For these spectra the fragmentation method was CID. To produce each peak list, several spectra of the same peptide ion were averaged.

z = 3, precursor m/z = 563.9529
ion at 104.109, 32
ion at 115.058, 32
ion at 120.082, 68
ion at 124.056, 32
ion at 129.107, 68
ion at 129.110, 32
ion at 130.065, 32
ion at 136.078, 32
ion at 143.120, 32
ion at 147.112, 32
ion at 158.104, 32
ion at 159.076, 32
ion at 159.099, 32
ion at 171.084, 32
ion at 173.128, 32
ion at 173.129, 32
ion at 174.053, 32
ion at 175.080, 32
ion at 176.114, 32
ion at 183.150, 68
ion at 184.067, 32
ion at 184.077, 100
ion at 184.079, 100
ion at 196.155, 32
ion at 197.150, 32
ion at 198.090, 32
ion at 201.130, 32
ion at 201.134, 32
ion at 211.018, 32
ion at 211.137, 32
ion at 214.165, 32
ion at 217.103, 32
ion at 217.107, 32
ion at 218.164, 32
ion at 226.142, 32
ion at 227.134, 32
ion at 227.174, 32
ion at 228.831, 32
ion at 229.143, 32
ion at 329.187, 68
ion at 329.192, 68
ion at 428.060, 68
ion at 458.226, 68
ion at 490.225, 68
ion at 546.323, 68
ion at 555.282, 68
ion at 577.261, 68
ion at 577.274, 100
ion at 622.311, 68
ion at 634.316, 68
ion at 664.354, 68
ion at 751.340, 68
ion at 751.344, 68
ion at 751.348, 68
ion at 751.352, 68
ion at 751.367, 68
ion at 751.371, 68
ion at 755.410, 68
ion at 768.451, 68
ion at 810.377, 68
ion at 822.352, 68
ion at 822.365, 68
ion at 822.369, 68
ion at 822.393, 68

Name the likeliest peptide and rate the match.
SIQLTDPLASSSWER 99%

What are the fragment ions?
173.128 [a2] | 201.130 [b2] | 329.187 [b3] | 490.225 [y3] | 577.274 [y4] | 751.340 [y6] | 755.410 [b7] | 822.369 [y7]

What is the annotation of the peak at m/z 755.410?
The ion observed at m/z 755.410 is b7. It represents the first 7 residues (SIQLTDP), charge 1+.